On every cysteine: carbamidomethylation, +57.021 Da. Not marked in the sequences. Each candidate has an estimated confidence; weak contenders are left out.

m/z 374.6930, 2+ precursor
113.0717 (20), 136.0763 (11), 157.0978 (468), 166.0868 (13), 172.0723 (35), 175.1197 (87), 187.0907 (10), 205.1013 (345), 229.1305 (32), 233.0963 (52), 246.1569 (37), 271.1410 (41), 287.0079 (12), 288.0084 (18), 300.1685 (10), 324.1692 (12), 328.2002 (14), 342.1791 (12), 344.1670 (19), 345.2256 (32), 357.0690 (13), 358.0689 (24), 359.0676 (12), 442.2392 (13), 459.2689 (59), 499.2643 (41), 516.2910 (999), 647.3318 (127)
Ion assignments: 175.1197 y1, 246.1569 y2, 345.2256 y3, 459.2689 y4, 516.2910 y5, 647.3318 y6, 324.1692 y6 2+, 233.0963 b2, 229.1305 y2-NH3, 328.2002 y3-NH3, 442.2392 y4-NH3, 499.2643 y5-NH3, 205.1013 a2, 172.0723 int(GN), 271.1410 int(GNV), 342.1791 int(GNVA)
Possible sequences:
1. TMGNVAR (99%)
Modified residues: none | Elemental formula: C29H53N11O10S | Calculated mass: 747.3698 Da | Precursor mass error: +2.3 ppm | Matched intensity: 75% | Backbone bonds with an ion: 6 of 6 | Protein: Arylsulfatase I (ARSI, Q5FYB1) | Position in protein: 254-260 | Neutral mass: 747.371 Da

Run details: Species of origin: Homo sapiens. Digestion protease: trypsin. Frag. method: HCD.